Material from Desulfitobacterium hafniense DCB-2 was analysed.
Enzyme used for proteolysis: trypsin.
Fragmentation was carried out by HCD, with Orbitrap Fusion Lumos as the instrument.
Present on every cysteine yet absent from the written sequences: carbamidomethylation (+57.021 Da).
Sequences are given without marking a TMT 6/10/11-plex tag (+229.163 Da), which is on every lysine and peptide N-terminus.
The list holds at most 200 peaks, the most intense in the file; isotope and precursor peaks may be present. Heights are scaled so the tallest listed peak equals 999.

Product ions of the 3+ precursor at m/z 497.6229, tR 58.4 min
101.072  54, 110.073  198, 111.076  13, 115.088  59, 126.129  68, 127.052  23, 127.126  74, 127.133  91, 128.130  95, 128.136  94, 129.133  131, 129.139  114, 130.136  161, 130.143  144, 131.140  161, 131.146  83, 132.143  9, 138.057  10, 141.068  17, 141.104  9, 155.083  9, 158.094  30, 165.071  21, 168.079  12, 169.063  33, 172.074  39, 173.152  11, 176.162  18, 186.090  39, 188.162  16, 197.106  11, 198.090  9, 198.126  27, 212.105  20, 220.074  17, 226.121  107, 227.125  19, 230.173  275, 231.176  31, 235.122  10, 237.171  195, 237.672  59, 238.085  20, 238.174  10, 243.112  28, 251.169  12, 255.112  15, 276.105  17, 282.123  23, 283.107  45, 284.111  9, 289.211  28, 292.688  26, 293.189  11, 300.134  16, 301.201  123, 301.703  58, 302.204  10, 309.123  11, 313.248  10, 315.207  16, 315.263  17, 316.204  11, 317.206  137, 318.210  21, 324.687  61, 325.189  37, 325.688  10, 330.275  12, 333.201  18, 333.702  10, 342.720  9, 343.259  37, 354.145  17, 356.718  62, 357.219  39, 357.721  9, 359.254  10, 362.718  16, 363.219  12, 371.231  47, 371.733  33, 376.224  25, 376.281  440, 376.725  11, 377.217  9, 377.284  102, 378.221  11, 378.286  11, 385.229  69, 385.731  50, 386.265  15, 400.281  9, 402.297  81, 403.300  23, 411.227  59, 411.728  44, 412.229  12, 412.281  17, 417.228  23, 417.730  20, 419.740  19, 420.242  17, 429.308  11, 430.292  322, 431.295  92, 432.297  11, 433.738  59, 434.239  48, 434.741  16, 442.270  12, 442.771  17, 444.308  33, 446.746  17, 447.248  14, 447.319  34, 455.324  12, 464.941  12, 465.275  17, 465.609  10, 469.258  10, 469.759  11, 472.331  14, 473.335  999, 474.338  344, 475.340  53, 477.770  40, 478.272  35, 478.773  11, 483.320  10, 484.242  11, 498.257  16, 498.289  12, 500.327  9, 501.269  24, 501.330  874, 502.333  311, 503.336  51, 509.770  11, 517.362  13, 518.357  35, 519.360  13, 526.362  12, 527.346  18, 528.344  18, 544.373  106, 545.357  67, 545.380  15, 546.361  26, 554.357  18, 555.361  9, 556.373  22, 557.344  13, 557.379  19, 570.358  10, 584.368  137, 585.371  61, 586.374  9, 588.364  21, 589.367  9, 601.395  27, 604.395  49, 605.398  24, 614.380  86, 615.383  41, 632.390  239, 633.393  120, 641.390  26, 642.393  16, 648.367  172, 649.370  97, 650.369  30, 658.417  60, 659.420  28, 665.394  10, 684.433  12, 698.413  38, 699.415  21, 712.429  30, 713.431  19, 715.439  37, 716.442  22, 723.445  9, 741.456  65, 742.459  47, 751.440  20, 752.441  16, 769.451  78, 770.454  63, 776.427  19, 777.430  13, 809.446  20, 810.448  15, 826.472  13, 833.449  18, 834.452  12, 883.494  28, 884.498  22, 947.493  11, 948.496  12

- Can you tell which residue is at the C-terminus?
  Lysine [K].

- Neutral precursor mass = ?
  1489.847 Da. Working: subtract the proton mass 1.00728 from the m/z, then multiply by 3.

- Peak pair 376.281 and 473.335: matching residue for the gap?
  gap=97.054; residue=proline (P); residue mass=97.053

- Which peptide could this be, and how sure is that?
  - SLAM(ox)QGNAPK - 0.99

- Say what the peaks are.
  101.072 -> immonium Q, 126.129 -> reporter, 127.126 -> reporter, 127.133 -> reporter, 128.130 -> reporter, 128.136 -> reporter, 129.133 -> reporter, 129.139 -> reporter, 130.136 -> reporter, 130.143 -> reporter, 131.140 -> reporter, 131.146 -> reporter, 132.143 -> reporter M+1, 158.094 -> internal QG-CO, 172.074 -> internal GN, 186.090 -> internal QG, 230.173 -> intact tag, 231.176 -> intact tag M+1, 237.171 -> y2++, 237.672 -> y2++ M+1, 238.174 -> y2++ M+2, 243.112 -> internal GNA, 276.105 -> internal M(ox)Q, 289.211 -> a1, 300.134 -> internal QGN, 317.206 -> b1, 318.210 -> b1 M+1, 359.254 -> y1-NH3, 376.281 -> y1, 377.284 -> y1 M+1, 378.286 -> y1 M+2, 402.297 -> a2, 403.300 -> a2 M+1, 412.281 -> b2-H2O, 430.292 -> b2, 431.295 -> b2 M+1, 432.297 -> b2 M+2, 455.324 -> y2-H2O, 473.335 -> y2, 474.338 -> y2 M+1, 475.340 -> y2 M+2, 483.320 -> b3-H2O, 501.330 -> b3, 502.333 -> b3 M+1, 503.336 -> b3 M+2, 526.362 -> y3-H2O, 527.346 -> y3-NH3, 544.373 -> y3, 545.380 -> y3 M+1, 584.368 -> b4-CH4SO, 585.371 -> b4-CH4SO M+1, 586.374 -> b4-CH4SO M+2, 641.390 -> y4-NH3, 642.393 -> y4-NH3 M+1, 648.367 -> b4, 649.370 -> b4 M+1, 650.369 -> b4 M+2, 658.417 -> y4, 659.420 -> y4 M+1, 698.413 -> y5-NH3, 699.415 -> y5-NH3 M+1, 712.429 -> b5-CH4SO, 713.431 -> b5-CH4SO M+1, 715.439 -> y5, 716.442 -> y5 M+1, 769.451 -> b6-CH4SO, 770.454 -> b6-CH4SO M+1, 776.427 -> b5, 777.430 -> b5 M+1, 826.472 -> y6-NH3, 833.449 -> b6, 834.452 -> b6 M+1, 883.494 -> b7-CH4SO, 884.498 -> b7-CH4SO M+1, 947.493 -> b7, 948.496 -> b7 M+1

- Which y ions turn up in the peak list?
  y1, y2, y3, y4 and y5.

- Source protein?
  Amino acid permease-associated region (Dhaf_1325, B8G263), residues 310 to 319.

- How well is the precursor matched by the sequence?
  The error is +9.4 ppm relative to the theoretical m/z of 497.6182.

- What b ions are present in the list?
  b1, b2, b3, b4, b5, b6 and b7.